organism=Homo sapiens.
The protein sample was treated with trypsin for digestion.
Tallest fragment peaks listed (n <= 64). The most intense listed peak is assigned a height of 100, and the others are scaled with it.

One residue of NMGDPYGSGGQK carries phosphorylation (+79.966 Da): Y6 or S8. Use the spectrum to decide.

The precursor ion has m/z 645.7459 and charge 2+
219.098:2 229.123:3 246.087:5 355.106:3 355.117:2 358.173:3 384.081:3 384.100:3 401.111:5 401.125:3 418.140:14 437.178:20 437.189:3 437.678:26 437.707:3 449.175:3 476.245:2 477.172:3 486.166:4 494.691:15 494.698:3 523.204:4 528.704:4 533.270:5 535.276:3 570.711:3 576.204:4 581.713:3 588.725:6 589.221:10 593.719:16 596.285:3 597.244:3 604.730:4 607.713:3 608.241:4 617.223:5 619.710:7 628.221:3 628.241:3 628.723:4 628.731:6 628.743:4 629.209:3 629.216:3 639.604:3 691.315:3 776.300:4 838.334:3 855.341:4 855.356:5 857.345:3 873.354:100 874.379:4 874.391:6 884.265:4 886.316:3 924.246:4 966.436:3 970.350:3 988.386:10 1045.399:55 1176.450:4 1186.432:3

Y6 is the modified position, so the peptide reads NMGDPY[Phospho]GSGGQK. Ion(s) y5 at 476.245 and y6 at 533.270: match for Y6, no match for S8.

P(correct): 99%
Ions assigned: y8 (873.35), y10 (1045.40), y8^2+ (437.18), y9^2+ (494.69), b4 (418.14), y9 (988.39), y11^2+ (588.73), b2 (246.09), y6 (533.27), b4-NH3 (401.11), y8-H2O (855.34), b8-H2O (884.27), y11 (1176.45), y7 (776.30), y10^2+ (523.20), y5 (476.25)